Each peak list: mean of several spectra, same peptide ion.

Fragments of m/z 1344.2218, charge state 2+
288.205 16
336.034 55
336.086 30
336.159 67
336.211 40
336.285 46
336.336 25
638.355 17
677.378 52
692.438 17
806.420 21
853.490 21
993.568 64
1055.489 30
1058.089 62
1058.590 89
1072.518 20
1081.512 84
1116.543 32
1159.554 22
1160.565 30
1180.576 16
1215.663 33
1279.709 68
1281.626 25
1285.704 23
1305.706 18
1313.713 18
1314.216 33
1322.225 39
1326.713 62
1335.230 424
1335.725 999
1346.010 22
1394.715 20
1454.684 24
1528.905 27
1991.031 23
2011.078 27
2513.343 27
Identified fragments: parent-NH3++ (1335.73); parent-H2O++ (1335.23); y8-NH3 (1058.59); y21++ (1279.71); y16++ (993.57); y17++ (1058.09); y5 (677.38); y20++ (1215.66); b10 isotope (1160.57); y12 (1528.91); b17 (2011.08); b21 (2513.34); y10-NH3 (1285.70); b10 (1159.55); y6 (806.42); y2 (288.21)
Candidates, best first:
#1 EKSVEELNTELLNLLREQFNLR (prob. 90%)
Modified residues: none
Chemical formula: C117H195N33O39
Explained intensity: 72%
Source protein: Large ribosomal subunit protein uL29 (rpmC, P0A7M6)
Position in protein: 8-29
Taxon: Escherichia coli
Residues the ladder does not order: S3-E5, L7-E10, L11-R16, Q18-N20

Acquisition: The sample under study is from Escherichia coli. Fragmentation type: HCD.